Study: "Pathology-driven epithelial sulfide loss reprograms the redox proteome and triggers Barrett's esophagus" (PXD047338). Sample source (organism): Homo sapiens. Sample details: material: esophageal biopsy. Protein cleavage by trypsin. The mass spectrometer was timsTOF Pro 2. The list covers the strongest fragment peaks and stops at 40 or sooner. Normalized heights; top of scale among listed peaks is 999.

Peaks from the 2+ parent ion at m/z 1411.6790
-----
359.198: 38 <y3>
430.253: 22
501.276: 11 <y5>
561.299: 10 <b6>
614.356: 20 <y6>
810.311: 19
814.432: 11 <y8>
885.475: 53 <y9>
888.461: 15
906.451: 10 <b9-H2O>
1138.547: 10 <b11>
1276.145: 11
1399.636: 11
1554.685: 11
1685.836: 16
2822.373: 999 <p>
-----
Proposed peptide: ATFAGLYSLDVGEEGDQAIAEALAAPSR
P(correct): 60%
Observed mass: 2821.343 Da